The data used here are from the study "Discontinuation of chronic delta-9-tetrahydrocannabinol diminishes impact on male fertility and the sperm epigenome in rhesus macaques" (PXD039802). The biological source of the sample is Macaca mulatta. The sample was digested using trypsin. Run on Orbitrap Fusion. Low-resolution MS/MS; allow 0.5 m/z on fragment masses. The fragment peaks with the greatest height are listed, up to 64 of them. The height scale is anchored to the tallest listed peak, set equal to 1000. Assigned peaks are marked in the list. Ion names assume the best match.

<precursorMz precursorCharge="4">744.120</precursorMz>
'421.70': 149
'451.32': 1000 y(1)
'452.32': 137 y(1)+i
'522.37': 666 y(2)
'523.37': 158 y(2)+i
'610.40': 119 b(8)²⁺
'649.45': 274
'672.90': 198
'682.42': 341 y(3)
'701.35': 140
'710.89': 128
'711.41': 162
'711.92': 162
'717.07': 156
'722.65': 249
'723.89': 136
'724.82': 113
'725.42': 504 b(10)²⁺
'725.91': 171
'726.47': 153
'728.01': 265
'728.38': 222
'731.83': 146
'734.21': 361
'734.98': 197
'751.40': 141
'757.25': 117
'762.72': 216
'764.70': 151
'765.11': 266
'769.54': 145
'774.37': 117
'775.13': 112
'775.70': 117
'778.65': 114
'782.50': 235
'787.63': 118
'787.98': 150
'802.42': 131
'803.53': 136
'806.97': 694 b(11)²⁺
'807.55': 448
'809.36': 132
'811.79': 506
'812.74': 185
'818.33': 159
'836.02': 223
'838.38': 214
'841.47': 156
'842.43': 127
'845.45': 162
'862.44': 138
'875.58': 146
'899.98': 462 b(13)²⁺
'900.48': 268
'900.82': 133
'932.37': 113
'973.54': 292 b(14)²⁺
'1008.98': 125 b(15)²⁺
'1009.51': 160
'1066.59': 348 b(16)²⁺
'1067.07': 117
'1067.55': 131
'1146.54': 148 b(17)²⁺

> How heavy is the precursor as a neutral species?
2972.451 Da, calculated as (m/z − 1.00728) × 4.

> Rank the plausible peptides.
  (+304.21)-LC(+57.02)TVATLRETYGEM(+15.99)ADC(+57.02)C(+57.02)AK(+304.21) (99%)

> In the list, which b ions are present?
b8, b10, b11, b13, b14, b15, b16 and b17.